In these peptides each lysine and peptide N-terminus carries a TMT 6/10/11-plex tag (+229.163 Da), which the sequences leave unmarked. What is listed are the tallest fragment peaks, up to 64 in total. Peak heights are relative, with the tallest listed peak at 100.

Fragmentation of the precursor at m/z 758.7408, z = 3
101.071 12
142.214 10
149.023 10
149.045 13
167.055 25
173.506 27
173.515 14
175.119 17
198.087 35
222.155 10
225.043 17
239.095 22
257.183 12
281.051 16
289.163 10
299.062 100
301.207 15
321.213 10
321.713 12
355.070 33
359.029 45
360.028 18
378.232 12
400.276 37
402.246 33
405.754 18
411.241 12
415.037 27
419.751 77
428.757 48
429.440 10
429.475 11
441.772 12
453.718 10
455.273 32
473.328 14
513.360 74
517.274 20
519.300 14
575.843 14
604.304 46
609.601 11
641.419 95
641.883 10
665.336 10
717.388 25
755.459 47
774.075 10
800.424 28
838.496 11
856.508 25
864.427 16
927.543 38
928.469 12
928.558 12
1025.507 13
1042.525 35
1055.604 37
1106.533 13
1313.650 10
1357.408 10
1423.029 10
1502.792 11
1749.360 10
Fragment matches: y(1) (175.119); y(2) (289.163); y(3) (402.246); y(4) (517.274); y(5) (604.304); y(6) (717.388); y(7) (864.427); y(9) (1106.533); b(1) (301.207); b(2) (400.276); b(3) (513.360); b(4) (641.419); b(5) (755.459); b(6) (856.508); b(7) (927.543); b(8) (1055.604); y(7)-CH4SO (800.424); y(9)-CH4SO (1042.525); y(11)-H2O 2+ (665.336); b(6)-H2O (838.496); Imm-Q (101.071)
Leading candidate: AVLQNTAQINQM(ox)LSDLNR
How sure: 99%
Modified residues: oxidation on M12
Calculated monoisotopic mass: 2273.2001 Da
Backbone bonds with an ion: 16 of 17
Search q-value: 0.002
From protein: MHC class II regulatory factor RFX1 (RFX1, P22670)
Protein positions: 763-780
Stretches of unproven order: N10-Q11

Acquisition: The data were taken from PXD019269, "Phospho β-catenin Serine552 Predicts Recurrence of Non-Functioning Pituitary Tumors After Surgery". The sample is from Homo sapiens. Phosphoproteomic comparison of non-functioning pituitary neuroendocrine tumours grouped as non-invasive/non-recurrent, invasive and recurrent, aiming to find phosphorylation markers of recurrence after surgery. Tumour lysates were pooled per subgroup, TMT 4-plex labelled, combined, fractionated into 12 fractions and each fraction run in duplicate. Digestion: trypsin. Mass spectrometer: LTQ Orbitrap. Fragmentation method: HCD.